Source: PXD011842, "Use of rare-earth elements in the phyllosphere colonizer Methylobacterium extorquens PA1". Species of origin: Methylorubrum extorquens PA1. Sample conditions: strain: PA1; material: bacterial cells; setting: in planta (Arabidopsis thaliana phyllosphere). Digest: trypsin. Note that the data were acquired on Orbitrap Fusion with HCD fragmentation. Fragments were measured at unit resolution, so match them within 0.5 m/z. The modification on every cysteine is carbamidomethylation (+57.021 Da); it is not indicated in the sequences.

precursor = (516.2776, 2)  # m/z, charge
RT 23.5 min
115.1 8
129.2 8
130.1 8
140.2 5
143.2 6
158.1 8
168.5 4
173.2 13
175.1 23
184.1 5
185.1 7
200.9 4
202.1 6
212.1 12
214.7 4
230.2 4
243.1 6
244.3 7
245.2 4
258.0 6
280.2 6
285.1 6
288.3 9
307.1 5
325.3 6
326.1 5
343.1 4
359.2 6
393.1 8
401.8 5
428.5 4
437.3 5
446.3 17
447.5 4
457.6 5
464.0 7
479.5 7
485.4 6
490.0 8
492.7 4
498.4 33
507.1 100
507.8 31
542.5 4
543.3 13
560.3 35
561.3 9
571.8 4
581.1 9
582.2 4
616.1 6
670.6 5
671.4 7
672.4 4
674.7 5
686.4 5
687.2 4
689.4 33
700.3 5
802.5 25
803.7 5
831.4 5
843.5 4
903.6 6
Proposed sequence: QTLENSAIR
Estimated probability: 99%
Alternative assignments: none close
Modified residues: none | Molecular formula: C42H74N14O16 | Theoretical neutral mass: 1030.5407 Da | Cleavages seen: 8 of 8 | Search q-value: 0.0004 | Precursor neutral mass: 1030.541 Da | Stretches of unproven order: none
Fragment assignments: y1-NH3 = 158.1, y1 = 175.1, b2-H2O = 212.1, b2 = 230.2, y2 = 288.3, b3-H2O = 325.3, b3 = 343.1, y3 = 359.2, y4 = 446.3, y4 isotope = 447.5, precursor-H2O^2 = 507.1, y5-NH3 = 543.3, y5 = 560.3, y5 isotope = 561.3, y6-H2O = 671.4, y6 = 689.4, y7 = 802.5, y7 isotope = 803.7, y8 = 903.6